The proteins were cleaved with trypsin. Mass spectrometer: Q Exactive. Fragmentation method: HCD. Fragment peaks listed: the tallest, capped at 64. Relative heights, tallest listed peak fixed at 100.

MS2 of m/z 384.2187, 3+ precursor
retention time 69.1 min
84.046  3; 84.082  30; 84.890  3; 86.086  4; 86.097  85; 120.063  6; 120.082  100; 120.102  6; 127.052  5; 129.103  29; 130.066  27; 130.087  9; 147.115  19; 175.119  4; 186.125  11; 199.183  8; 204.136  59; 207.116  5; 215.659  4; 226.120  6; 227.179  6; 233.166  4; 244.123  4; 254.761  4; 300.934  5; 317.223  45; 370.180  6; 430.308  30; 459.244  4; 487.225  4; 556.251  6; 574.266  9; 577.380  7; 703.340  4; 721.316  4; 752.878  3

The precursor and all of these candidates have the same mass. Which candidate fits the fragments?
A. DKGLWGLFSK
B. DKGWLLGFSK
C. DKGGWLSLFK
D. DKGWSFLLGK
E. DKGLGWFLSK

Answer: D

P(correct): 0.99
Fragment matches:
147.115  y1
204.136  y2
317.223  y3
430.308  y4
215.659  y4++
577.380  y5
244.123  b4++
574.266  b5
129.103  y1-H2O
130.087  y1-NH3
186.125  y2-H2O
226.120  b2-H2O
556.251  b5-H2O
703.340  b6-H2O
199.183  int(LL-CO)
227.179  int(LL)
459.244  int(KGWS)
84.082  immonium K-NH3
86.097  immonium L/I
120.082  immonium F